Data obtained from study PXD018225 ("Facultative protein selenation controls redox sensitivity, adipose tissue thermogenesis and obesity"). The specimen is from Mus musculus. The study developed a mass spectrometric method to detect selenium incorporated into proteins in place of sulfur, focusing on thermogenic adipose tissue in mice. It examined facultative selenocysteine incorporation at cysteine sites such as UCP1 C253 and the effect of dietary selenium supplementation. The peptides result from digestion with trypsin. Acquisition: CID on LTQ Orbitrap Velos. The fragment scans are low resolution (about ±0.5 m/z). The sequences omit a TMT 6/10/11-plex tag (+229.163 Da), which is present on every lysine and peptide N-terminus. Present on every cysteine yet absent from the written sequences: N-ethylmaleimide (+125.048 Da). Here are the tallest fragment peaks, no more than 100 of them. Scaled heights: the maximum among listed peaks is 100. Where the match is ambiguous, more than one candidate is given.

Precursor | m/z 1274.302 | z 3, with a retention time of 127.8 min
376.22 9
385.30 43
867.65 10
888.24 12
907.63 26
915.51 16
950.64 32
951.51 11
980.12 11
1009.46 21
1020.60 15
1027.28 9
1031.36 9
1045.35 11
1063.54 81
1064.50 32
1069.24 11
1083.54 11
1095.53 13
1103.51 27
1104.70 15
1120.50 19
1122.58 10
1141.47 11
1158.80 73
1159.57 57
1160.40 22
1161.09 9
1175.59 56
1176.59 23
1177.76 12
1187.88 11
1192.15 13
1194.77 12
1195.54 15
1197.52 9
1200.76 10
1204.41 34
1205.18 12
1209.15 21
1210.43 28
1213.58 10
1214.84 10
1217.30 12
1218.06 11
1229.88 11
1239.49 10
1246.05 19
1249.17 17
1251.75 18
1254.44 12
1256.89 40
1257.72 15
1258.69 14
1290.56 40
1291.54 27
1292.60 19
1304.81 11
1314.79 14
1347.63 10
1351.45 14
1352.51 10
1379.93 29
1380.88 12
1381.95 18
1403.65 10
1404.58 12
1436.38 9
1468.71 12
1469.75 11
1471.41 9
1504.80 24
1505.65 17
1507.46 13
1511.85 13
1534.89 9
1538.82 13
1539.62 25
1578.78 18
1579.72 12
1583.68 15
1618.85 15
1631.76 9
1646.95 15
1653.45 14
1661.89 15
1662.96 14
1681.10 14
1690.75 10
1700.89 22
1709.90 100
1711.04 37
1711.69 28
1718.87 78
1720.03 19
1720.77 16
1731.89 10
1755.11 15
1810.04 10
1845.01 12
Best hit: TVSYNGVLGPECGTEDINLTLDPYSENSIPLR (confidence 90%)
Modifications: only the fixed ones
Theoretical neutral mass: 3819.8716 Da
Matched intensity: 44%
Bonds covered: 13 of 31
Taxon: Mus musculus
Measured neutral mass: 3819.884 Da
Order taken from the database: T1-V7, P10-G13, T14-D16, N18-L19, P23-Y24, S25-N27, S28-I29, P30-R32
Fragment assignments: 385.30 y3, 915.51 y8, 950.64 b7, 951.51 b7 iso1, 1045.35 y18++ or b17++, 1063.54 b8, 1064.50 b8 iso1, 1095.53 y19++, 1103.51 b9-NH3, 1104.70 b9-NH3 iso1, 1120.50 b9, 1158.80 b19++, 1175.59 y10, 1176.59 y10 iso1, 1200.76 b20-H2O++ or b10-NH3, 1290.56 y11, 1291.54 y11 iso1, 1314.79 b22-H2O++, 1351.45 y23++, 1379.93 y24++, 1403.65 y12, 1436.38 y25++, 1504.80 y13, 1505.65 y13 iso1, 1618.85 b27++, 1631.76 b13, 1709.90 b29-H2O++, 1718.87 b29++, 1731.89 y15, 1845.01 y16